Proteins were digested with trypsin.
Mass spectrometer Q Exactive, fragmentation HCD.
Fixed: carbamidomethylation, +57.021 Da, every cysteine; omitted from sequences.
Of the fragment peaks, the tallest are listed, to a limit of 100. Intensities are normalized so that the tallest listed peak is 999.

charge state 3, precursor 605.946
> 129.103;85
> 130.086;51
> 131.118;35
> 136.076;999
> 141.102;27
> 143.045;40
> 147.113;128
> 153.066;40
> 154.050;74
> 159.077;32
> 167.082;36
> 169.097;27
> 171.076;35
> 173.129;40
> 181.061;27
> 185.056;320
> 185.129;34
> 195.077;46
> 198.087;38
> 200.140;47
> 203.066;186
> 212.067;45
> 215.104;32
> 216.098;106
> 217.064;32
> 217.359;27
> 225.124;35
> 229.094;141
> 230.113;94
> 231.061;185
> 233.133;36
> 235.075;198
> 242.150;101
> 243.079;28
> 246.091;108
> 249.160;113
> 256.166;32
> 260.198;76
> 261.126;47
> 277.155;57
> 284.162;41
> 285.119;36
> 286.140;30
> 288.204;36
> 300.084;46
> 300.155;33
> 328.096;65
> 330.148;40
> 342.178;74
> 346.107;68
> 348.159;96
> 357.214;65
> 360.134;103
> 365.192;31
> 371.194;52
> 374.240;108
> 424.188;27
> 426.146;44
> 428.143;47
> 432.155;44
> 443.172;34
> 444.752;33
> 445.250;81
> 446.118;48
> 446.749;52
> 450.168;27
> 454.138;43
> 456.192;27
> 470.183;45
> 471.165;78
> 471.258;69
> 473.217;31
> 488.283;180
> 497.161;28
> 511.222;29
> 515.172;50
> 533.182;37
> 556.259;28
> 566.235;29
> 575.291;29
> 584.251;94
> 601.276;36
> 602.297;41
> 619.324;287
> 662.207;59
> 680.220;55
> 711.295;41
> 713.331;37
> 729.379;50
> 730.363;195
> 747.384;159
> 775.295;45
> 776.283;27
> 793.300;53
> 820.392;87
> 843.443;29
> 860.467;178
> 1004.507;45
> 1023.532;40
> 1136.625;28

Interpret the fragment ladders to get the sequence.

From precursor m/z 605.946 and charge 3+, the neutral mass comes to 1814.816 Da.

y ions read from the C-terminal end; the starting point is water plus a proton (19.018):
y1 147.113: +128.095 = K
y2 260.198: +113.085 = L/I
y3 374.240: +114.042 = N
y4 488.283: +114.043 = N
y5 619.324: +131.041 = M
y6 747.384: +128.060 = Q
y7 860.467: +113.083 = L/I
y8 1023.532: +163.065 = Y
y9 1136.625: +113.093 = L/I
The last y ion falls 679.20 short of MH+, which corresponds to a stretch of undetermined residues

b-ion ladder, read starting at the N-terminus, from a single proton (1.007):
b2 231.061: +230.054 = maybe D + D
b ion 533.182: +302.121 = a stretch of undetermined residues
b ion 680.220: +147.038 = M(+15.99)
b ion 793.300: +113.080 = L/I

Together the steps give <gap 230.054><gap 302.121>M[+15.9949]LYLQMNNLK, with each open stretch written as its mass. Mass does not tell L from I, so L stands for either.

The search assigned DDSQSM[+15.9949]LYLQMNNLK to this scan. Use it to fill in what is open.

230.054 = DD (calculated 230.054)
302.121 = SQS (calculated 302.123)
Whole peptide: calculated 1814.818 Da, measured 1814.816.

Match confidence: 99%
Peak assignments: y1-H2O 129.103, y1-NH3 130.086, Y immonium 136.076, y1 147.113, internal SQ-H2O 198.087, a2 203.066, internal SQ 216.098, internal SM[+15.9949]-H2O 217.064, internal NN 229.094, b2 231.061, internal M[+15.9949]L-CO 233.133, internal SM[+15.9949] 235.075, internal LQ 242.150, internal MN 246.091, internal LY-CO 249.160, y2 260.198, internal M[+15.9949]L 261.126, internal LY 277.155, b3-H2O 300.084, internal SM[+15.9949]L-H2O 330.148, internal NNL 342.178, internal SM[+15.9949]L 348.159, y3-NH3 357.214, internal MNN 360.134, y3 374.240, internal M[+15.9949]LY 424.188, b4-H2O 428.143, internal SQSM[+15.9949] 450.168, y4-NH3 471.258, internal MNNL 473.217, y4 488.283, internal SM[+15.9949]LY 511.222, b5-H2O 515.172, b5 533.182, y5-NH3 602.297, y5 619.324, b6-H2O 662.207, b6 680.220, y6-NH3 730.363, y6 747.384, b7-H2O 775.295, b7-NH3 776.283, b7 793.300, y7-NH3 843.443, y7 860.467, y8 1023.532, y9 1136.625